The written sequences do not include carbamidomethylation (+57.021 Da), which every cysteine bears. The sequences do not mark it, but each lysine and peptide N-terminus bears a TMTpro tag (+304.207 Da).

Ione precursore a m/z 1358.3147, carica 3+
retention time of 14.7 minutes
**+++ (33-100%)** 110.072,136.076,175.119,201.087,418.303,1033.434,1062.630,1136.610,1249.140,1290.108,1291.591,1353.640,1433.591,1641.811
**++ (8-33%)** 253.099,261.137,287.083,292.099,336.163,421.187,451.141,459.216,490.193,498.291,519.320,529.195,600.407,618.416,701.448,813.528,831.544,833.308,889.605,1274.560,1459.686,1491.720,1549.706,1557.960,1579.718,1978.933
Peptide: LLSTITEPTSGGSCDASLAEEASSLPLVSEESEMDR (low)
Annotated peaks: y1 = 175.119; b1 = 418.303; y3 = 421.187; b3-H2O = 600.407; b3 = 618.416; b4-H2O = 701.448; b7 = 1062.630; y11-NH3 = 1274.560; y11 = 1291.591; y13 = 1491.720

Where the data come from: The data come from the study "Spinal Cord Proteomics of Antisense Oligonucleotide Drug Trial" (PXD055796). Derived from Homo sapiens. Sample conditions: run type: fraction series; material: spinal cord tissue; extract: high-pH reversed-phase peptide fraction; fraction: 57. Protein digestion was performed with trypsin. The instrument was Orbitrap Astral, and the fragmentation method was HCD.